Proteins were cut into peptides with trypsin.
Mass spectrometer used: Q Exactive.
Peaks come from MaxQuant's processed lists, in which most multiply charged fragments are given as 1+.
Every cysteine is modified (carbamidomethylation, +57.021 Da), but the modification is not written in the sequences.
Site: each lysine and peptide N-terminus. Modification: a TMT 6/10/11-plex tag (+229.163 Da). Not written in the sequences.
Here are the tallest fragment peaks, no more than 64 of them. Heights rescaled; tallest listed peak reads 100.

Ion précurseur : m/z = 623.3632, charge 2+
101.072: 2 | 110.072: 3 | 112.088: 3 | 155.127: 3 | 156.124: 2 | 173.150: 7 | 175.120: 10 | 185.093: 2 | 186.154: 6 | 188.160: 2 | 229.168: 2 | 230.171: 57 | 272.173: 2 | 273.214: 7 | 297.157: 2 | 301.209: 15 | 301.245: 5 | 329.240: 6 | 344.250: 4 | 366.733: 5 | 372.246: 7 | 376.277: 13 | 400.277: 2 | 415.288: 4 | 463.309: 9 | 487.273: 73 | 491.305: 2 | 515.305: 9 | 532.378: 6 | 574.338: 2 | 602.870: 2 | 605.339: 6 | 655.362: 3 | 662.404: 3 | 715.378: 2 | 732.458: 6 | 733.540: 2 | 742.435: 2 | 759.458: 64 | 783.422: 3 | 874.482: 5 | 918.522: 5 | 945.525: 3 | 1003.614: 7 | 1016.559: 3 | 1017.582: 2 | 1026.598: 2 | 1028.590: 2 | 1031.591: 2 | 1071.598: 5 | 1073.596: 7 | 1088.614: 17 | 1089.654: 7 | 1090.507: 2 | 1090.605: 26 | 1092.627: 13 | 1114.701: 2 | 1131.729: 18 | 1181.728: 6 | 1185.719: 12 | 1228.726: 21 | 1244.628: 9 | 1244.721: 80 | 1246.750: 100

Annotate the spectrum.
mz,ion
376.277,y1 +K
463.309,y2 +S
662.404,y4 +AQ
759.458,y5 +P
874.482,y6 +D
945.525,y7 +A
301.209,b1 +A
372.246,b2 +A
487.273,b3 +D
655.362,b5 +PA
783.422,b6 +Q
574.338,y3-NH3
742.435,y5-NH3
273.214,a1
344.250,a2
297.157,internal-PAQ
101.072,immonium Q
230.171,intact tag

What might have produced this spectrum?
{"AADPAQSK": "99%"}